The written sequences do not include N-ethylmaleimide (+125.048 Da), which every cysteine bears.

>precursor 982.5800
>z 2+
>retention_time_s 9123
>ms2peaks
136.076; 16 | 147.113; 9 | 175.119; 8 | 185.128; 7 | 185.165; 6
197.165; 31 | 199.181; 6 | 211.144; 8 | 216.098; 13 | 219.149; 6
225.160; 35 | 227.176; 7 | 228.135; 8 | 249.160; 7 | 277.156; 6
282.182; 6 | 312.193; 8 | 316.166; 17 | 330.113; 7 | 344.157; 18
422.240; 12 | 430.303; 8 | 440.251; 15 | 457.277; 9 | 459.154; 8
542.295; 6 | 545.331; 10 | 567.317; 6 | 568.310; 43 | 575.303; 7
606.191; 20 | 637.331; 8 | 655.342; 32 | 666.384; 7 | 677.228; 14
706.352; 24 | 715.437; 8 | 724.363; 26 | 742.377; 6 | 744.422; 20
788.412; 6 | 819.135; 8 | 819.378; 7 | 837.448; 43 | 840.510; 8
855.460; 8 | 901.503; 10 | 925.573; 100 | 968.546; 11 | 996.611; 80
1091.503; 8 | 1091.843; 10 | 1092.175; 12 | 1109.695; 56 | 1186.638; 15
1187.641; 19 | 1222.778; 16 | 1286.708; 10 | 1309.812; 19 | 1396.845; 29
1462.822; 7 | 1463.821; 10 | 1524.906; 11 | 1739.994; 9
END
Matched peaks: 147.113 y1 +K, 430.303 y4 +AVL, 545.331 y5 +D, 715.437 y7 +AV, 925.573 y9 +PI, 996.611 y10 +A, 1109.695 y11 +L, 1222.778 y12 +L, 1309.812 y13 +S, 1396.845 y14 +S, 1524.906 y15 +Q, 1739.994 y17 +SQ, 225.160 b2 +(+26.02)-VV, 312.193 b3 +S, 440.251 b4 +Q, 568.310 b5 +Q, 655.342 b6 +S, 742.377 b7 +S, 855.460 b8 +L, 968.546 b9 +L, 422.240 b4-H2O, 637.331 b6-H2O, 724.363 b7-H2O, 837.448 b8-H2O, 197.165 a2, 185.128 internal-LA, 199.181 internal-LL-CO, 211.144 internal-PI, 216.098 internal-SQ, 227.176 internal-LL, 282.182 internal-LAP, 344.157 internal-SQQ, 567.317 internal-PIAVDA
Best match: (+26.02)-VVSQQSSLLAPIAVDAVLK
How sure: 90%
PTMs: an acetaldehyde adduct on the N-terminus
Theoretical neutral mass: 1963.1354 Da
Precursor mass error: +5.1 ppm
Share of listed intensity explained: 69%
Bond coverage: 13 of 18
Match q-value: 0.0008
Protein match: T-complex protein 1 subunit delta (CCT4, Q9VK69)
Organism: Drosophila melanogaster
Observed mass: 1963.145 Da
Order not shown by the fragments: V1-V2, P11-I12, A13-V14, A16-L18

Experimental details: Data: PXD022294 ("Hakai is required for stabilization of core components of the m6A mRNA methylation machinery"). Organism(s): Drosophila melanogaster. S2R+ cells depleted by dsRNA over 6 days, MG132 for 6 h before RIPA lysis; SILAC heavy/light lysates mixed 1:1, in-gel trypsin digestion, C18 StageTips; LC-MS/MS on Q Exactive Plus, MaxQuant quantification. Recorded for this sample: strain: S2R+; material: cells; silac mix: Hakai knockdown (heavy) vs lacZ control knockdown (light), forward. The peptides come from proteins digested with trypsin. Instrument: Q Exactive Plus, HCD.